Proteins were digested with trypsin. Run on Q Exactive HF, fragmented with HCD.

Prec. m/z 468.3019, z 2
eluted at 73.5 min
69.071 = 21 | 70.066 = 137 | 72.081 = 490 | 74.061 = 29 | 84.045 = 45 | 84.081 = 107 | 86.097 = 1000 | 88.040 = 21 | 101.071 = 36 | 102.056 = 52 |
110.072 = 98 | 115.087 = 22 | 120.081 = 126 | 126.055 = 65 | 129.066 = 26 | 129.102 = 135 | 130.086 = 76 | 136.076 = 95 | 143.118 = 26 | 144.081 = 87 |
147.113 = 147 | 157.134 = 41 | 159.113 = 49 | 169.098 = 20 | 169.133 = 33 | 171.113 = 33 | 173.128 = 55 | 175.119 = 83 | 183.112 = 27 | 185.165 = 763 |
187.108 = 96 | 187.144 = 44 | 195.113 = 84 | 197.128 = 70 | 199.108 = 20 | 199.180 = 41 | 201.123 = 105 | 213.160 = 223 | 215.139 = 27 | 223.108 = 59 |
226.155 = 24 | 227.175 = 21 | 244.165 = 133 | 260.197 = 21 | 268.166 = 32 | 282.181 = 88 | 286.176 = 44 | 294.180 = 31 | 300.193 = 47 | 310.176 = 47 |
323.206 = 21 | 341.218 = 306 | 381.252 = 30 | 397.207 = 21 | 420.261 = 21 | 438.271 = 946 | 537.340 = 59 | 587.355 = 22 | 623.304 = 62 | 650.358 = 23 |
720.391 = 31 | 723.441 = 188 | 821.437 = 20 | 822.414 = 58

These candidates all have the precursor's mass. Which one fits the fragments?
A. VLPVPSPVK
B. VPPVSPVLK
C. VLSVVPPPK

Candidate C.

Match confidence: secure, 99%
Marked peaks: immonium L/I 86.10, y4 438.27, a2 185.17, immonium V 72.08, y3 341.22, b2 213.16, y7 723.44, y1 147.11, immonium P 70.07, y1-H2O 129.10, y2 244.17, immonium K-NH3 84.08, int LS 201.12, int SV 187.11, b3-H2O 282.18, int PP 195.11, y1-NH3 130.09, int VP 197.13, y5 537.34, int LS-CO 173.13, int SV-CO 159.11, b3 300.19, int SVV 286.18, int VP-CO 169.13, int SVV-H2O 268.17, int VPP 294.18, b4-H2O 381.25, int LS-H2O 183.11, y2-H2O 226.16, y3-H2O 323.21, y4-H2O 420.26, int SV-H2O 169.10